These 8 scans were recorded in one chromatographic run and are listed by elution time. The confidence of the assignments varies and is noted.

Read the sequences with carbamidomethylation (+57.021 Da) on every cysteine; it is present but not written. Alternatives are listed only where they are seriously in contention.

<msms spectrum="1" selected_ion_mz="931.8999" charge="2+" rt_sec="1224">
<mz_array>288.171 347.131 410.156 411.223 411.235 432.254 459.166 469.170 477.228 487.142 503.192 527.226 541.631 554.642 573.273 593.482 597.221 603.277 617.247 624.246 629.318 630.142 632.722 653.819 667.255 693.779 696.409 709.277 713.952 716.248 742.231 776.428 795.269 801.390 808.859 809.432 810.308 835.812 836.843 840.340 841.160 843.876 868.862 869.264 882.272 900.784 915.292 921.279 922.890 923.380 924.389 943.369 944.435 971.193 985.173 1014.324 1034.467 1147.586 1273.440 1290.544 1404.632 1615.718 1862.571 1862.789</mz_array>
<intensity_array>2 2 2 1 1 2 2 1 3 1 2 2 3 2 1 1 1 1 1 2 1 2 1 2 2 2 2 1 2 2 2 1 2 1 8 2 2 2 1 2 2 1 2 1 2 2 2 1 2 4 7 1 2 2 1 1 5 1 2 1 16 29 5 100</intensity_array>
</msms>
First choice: CSPNPCLNGGVCDEKR [90%]
Annotation:
y3 432.254
b4 459.166
b6 716.248
precursor-H2O++ 922.890
precursor-NH3++ 923.380
b8 943.369
y9 1034.467
y11-NH3 1290.544
y12 1404.632
y14 1615.718
precursor 1862.789

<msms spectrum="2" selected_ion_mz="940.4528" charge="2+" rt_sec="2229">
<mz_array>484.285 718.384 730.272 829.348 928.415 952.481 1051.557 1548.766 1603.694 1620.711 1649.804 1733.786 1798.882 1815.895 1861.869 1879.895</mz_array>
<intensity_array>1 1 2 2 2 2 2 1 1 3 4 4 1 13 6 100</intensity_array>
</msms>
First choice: TETNM[Oxidation]HVVSFAYSHIK [99%]
Annotation:
y4 484.285
y6 718.384
b6 730.272
b7 829.348
b8 928.415
y8 952.481
y9 1051.557
y13 1548.766
b14-NH3 1603.694
b14 1620.711
y14 1649.804
b15 1733.786
precursor 1879.895

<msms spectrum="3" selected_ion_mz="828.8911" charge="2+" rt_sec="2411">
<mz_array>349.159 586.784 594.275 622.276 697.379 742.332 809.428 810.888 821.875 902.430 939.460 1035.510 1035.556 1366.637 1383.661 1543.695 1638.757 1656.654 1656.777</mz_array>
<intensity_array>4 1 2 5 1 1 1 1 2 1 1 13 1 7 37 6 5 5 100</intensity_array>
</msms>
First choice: LCPNHPEASFSLER [90%]
Annotation:
internal PNH 349.159
y10++ 586.784
b5 622.276
y9 1035.510
y12-NH3 1366.637
y12 1383.661
y13 1543.695
precursor 1656.777

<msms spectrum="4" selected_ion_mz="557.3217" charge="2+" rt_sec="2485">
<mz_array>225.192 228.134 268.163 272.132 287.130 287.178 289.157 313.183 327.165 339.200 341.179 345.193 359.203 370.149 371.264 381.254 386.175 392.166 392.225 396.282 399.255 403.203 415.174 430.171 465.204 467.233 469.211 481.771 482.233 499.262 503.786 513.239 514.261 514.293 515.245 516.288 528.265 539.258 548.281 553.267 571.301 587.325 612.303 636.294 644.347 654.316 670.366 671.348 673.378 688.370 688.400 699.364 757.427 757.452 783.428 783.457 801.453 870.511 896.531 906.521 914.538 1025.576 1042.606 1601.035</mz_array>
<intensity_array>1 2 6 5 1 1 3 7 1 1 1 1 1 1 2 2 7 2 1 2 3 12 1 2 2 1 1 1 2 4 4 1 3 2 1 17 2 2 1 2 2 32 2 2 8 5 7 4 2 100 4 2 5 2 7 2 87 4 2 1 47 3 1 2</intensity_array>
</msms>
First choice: AQLLTALNNR [99%]
Annotation:
internal LN 228.134
y2-NH3 272.132
y2 289.157
b3 313.183
y3-NH3 386.175
y7-H2O++ 392.225
y3 403.203
y4-NH3 499.262
y4 516.288
y5 587.325
y6-H2O 670.366
y6-NH3 671.348
y6 688.370
y7 801.453
y8-H2O 896.531
y8 914.538
y9-NH3 1025.576
y9 1042.606

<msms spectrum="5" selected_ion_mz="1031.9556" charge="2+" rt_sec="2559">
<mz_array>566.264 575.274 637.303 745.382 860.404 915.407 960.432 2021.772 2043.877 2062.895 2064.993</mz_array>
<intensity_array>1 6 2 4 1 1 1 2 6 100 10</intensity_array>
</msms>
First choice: SGHGQVAFMCQDGIPSSER [90%]
Annotation:
b6 566.264
y5 575.274
b7 637.303
y7 745.382
y8 860.404
b9 915.407
precursor 2062.895

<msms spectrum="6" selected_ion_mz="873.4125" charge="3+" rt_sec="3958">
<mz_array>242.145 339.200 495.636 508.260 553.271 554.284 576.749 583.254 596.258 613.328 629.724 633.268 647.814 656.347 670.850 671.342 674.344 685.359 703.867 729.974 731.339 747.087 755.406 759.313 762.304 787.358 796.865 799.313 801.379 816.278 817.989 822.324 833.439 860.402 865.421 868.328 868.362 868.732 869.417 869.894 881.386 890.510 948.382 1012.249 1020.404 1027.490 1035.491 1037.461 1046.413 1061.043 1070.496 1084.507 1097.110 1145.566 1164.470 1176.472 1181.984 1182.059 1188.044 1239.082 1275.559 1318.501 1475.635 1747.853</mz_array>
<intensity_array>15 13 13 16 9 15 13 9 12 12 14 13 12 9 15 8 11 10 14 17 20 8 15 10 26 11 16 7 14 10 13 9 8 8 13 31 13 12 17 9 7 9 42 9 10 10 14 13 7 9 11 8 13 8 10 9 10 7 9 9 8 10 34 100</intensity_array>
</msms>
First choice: VFTPTQVQNQPTSIEWEGCDPGK [60%]
Annotation:
y6 633.268
b6 674.344
b7-H2O 755.406
y7 762.304
y8 948.382
y13 1475.635

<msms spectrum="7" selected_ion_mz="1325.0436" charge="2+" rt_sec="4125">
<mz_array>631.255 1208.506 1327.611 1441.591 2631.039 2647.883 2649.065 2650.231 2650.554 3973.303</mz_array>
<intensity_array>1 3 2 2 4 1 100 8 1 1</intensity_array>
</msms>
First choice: DCIGNAM[Oxidation]ETTVCDDDQELDYLR [60%]
Annotation:
b6 631.255
b11 1208.506
y11 1441.591
precursor 2649.065

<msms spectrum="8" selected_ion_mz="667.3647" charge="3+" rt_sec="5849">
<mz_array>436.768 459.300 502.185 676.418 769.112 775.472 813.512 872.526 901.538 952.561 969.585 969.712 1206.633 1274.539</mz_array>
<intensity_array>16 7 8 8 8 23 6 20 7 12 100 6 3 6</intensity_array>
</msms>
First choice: QLSNHRTGHPPVYPIKR [90%]
Annotation:
y7++ 436.768
y5 676.418
y6 775.472
y7 872.526
y8-NH3 952.561
y8 969.585

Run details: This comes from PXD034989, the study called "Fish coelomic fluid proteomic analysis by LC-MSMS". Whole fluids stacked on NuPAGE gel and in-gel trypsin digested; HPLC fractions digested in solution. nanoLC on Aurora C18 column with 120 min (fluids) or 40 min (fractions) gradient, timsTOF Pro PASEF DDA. Enzymatic digestion was performed using trypsin. Data were collected on timsTOF Pro.